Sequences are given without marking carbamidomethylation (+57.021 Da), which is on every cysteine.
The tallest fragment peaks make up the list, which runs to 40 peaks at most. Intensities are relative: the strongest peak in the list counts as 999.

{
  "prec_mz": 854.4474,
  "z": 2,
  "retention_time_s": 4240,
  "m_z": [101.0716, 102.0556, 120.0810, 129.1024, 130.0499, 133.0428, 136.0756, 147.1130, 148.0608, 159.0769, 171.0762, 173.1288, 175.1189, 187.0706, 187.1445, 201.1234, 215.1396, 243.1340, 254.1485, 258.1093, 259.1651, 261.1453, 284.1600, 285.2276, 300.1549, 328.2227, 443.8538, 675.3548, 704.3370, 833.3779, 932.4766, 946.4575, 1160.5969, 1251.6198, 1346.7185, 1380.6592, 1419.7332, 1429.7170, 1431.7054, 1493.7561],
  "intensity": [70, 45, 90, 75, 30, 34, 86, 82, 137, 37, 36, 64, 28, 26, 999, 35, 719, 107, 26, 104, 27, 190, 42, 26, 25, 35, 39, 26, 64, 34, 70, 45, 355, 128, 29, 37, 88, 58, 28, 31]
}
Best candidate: TLLEGFDRLDVSTLE
Assignment confidence: high, 99%
Lower-ranked matches: none
Mods: none; Explained intensity: 75%; Backbone bonds with an ion: 8 of 14; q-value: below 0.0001; Residues the ladder does not order: T1-L2, G5-R8, L9-D10, V11-S12
Ions assigned:
ion	m/z
y1	148.0608
y2	261.1453
y11	1251.6198
y12	1380.6592
y13	1493.7561
b2	215.1396
b3	328.2227
b8	932.4766
b10	1160.5969
b12	1346.7185
y1-H2O	130.0499
y2-H2O	243.1340
b13-H2O	1429.7170
a2	187.1445
internal-EG-CO	159.0769
internal-EG	187.0706
internal-LEG	300.1549
imm(E)	102.0556
imm(F)	120.0810

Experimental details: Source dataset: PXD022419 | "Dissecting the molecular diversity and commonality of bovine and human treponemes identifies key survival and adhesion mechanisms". Sample conditions: material: cell pellet. Digestion: trypsin. MS/MS acquired on Q Exactive.